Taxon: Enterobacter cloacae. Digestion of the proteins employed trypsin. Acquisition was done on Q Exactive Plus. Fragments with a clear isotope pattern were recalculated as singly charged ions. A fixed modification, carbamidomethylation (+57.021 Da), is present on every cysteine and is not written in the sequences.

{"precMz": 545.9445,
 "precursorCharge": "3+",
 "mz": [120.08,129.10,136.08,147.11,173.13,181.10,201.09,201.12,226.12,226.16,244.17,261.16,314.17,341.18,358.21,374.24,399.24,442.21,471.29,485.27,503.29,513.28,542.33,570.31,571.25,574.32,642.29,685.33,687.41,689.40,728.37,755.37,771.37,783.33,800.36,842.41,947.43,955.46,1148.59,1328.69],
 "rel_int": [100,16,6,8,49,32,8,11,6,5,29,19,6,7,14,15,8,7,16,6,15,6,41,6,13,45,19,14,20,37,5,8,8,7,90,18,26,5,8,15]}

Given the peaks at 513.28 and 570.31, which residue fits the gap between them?
The match is glycine (G): gap 57.03, residue mass 57.02.

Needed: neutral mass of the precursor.
The expression (m/z − 1.00728) × 3 evaluates to 1634.812 Da.

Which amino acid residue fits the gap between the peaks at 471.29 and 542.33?
Measured gap 71.04 versus residue mass 71.04: a match to alanine (A).

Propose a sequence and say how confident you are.
RLENGDDFFAINPK, almost certain

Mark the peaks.
147.11 y1; 244.17 y2; 358.21 y3; 471.29 y4; 542.33 y5; 689.40 y6; 399.24 b3; 513.28 b4; 570.31 b5; 685.33 b6; 800.36 b7; 947.43 b8; 129.10 y1-18; 226.16 y2-18; 341.18 y3-17; 783.33 b7-17; 120.08 imm(F)

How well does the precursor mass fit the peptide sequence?
The m/z calculates to 545.9424, so the error is +3.9 ppm.

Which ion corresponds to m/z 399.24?
Identity of m/z 399.24: b3 - the first 3 residues (RLE), charge 1+.

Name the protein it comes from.
Glutathione S-transferase (TUM16652_02920, A0ABD0BNZ3), residues 36 to 49; the same sequence is also encoded elsewhere (other genes: 1).